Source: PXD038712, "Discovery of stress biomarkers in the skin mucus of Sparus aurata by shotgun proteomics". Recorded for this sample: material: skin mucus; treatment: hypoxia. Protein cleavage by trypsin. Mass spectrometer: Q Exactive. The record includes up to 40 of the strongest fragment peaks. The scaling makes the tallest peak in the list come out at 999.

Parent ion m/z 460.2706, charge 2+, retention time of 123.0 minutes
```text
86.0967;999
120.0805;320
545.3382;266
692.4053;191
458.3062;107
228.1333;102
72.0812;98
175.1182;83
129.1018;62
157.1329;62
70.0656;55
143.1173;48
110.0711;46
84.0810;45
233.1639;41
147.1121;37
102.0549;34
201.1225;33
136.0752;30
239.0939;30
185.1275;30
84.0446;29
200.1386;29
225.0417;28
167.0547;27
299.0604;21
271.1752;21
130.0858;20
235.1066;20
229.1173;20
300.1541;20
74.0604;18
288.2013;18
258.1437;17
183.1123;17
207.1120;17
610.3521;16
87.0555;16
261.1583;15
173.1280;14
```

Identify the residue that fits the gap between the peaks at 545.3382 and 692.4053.
The gap amounts to 147.0671; the matching residue is phenylalanine (F) at residue mass 147.0684.

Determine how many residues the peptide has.
It contains 7 residues.

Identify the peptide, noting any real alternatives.
NLFEIRK [strong]

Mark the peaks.
84.0446,imm(E-H2O)
84.0810,imm(K-NH3)
86.0967,imm(L/I)
87.0555,a1
102.0549,imm(E)
120.0805,imm(F)
129.1018,y1-H2O
130.0858,y1-NH3
147.1121,y1
200.1386,a2
228.1333,b2
233.1639,internal LF-CO
261.1583,internal LF
545.3382,y4
692.4053,y5

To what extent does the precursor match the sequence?
That is an error of -2.2 ppm, since the calculated m/z is 460.2716.

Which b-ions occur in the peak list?
b2.

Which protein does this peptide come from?
Hexosyltransferase (b3galt8, A0A671VAP0), residues 277 to 283.